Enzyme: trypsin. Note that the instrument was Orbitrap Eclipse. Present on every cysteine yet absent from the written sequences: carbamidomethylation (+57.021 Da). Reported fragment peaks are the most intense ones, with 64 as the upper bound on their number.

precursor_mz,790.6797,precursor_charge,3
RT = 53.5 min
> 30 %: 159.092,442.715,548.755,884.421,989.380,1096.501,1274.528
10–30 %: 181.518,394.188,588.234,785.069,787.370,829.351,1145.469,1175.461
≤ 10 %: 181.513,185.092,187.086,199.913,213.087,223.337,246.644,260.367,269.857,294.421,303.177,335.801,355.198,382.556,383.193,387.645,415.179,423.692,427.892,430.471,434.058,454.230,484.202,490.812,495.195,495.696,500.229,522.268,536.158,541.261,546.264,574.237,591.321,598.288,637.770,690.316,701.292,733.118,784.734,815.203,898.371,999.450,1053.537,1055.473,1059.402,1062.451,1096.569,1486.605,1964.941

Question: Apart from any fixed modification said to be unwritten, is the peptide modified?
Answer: None to report.

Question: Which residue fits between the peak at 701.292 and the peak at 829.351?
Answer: Gap of 128.059 observed, consistent with residue mass 128.059 for glutamine (Q).

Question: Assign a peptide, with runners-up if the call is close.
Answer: DPGLASCQCWVPDPPGSNEQR
Certainty: firm

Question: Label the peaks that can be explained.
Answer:
159.092 Imm-W
185.092 a2+
213.087 b2+
303.177 y2+
355.198 a4+
383.193 b4+
394.188 y7++
442.715 y8++
454.230 b5+
500.229 y9++
536.158 internal-SCQC
541.261 b6+
546.264 y4+
548.755 y10++
598.288 y11++
690.316 y6+
701.292 b7+
787.370 y7+
829.351 b8+
884.421 y8+
989.380 b9+
999.450 y9+
1096.501 y10+
1175.461 b10+
1274.528 b11+
1486.605 b13+

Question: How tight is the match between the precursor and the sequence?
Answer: The mass error is +0.3 ppm, as the calculated m/z is 790.6794.

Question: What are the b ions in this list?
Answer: b2, b4, b5, b6, b7, b8, b9, b10, b11 and b13.

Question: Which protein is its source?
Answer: Uncharacterized protein (CHLRE_04g217914v5, A0A2K3DTF4), residues 196 to 216.

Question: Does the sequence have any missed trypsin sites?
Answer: No missed cleavages.